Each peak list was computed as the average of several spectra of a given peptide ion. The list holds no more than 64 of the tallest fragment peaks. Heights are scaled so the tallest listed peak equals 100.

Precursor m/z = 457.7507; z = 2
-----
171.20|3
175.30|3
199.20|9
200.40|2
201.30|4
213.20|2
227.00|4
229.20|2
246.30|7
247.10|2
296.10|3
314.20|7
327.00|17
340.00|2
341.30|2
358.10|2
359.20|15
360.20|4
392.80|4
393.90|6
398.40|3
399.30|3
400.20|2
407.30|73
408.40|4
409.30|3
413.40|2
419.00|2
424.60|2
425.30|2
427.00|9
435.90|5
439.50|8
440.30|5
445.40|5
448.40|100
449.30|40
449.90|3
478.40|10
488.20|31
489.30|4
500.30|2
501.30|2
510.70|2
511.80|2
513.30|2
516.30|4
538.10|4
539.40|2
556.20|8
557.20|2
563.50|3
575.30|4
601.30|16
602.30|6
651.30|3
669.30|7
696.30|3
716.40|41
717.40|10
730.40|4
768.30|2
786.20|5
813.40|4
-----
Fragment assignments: 199.20 b2 | 296.10 b3-18 | 314.20 b3 | 359.20 y3 | 360.20 y3 M+1 | 407.30 y7^2+ | 427.00 b4 | 448.40 parent-18^2+ | 488.20 y4 | 489.30 y4 M+1 | 556.20 b5 | 557.20 b5 M+1 | 601.30 y5 | 602.30 y5 M+1 | 651.30 b6-18 | 669.30 b6 | 716.40 y6 | 717.40 y6 M+1 | 813.40 y7
First choice: TPDLELAR
Confidence in the match: 99%
Explained intensity: 64% | Protein match: Isocitrate lyase (aceA, P0A9G6) | Order not fixed by the main ion series: A7-R8

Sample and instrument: In terms of species, the sample is from Escherichia coli. Fragmentation type: CID. Low-resolution MS/MS; allow 0.5 m/z on fragment masses.